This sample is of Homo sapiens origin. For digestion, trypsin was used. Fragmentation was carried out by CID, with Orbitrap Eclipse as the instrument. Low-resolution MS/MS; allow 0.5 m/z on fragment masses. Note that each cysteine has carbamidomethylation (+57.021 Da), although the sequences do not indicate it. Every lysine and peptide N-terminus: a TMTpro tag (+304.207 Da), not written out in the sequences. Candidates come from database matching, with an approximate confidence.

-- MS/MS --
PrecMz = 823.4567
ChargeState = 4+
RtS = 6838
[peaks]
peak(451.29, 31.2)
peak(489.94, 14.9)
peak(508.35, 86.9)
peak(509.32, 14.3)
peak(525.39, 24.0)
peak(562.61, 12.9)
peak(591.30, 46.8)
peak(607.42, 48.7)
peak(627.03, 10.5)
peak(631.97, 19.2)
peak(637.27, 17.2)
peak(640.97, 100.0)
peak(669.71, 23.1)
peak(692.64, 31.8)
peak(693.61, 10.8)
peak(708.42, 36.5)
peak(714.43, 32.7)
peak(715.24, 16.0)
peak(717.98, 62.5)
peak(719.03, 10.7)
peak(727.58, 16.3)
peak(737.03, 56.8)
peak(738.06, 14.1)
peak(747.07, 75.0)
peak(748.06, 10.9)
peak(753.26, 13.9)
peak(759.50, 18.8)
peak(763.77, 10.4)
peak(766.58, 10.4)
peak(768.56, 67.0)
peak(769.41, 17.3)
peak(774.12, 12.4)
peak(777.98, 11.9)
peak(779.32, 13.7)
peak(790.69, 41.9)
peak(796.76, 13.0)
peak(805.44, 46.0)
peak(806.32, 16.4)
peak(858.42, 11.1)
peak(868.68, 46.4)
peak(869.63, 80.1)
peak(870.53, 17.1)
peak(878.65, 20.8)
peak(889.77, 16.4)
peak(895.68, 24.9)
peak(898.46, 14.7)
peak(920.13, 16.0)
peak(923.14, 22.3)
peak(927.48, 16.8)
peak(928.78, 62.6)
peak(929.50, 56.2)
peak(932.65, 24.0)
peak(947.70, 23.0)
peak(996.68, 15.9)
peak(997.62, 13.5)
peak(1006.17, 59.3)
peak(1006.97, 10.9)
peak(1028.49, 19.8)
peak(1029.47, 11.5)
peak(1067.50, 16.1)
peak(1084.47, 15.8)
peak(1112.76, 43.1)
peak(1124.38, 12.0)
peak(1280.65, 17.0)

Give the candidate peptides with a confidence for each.
YVWAATAGGVFQSITPIEIDM[Oxidation]IVGK
Est. probability: 99%
Lower-ranked matches: none

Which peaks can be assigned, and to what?
508.35 [y2] | 869.63 [b14-H2O++] | 768.56 [y11++] | 717.98 [y10++] | 1006.17 [y15++] | 607.42 [y3] | 868.68 [y13++] | 1112.76 [y18++] | 451.29 [y1] | 895.68 [b5] | 932.65 [y14++] | 878.65 [b14++] | 1280.65 [b10] | 1067.50 [b7] | 920.13 [b15-H2O++] | 996.68 [b6] | 1084.47 [y17++] | 509.32 [y2 13C] | 753.26 [b3]

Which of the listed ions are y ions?
y1, y2, y3, y10, y11, y13, y14, y15, y17 and y18.

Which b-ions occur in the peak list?
b3, b5, b6, b7, b10 and b14.

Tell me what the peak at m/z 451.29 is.
m/z 451.29 is assigned as y1, that is, the last residue (K), charge 1+.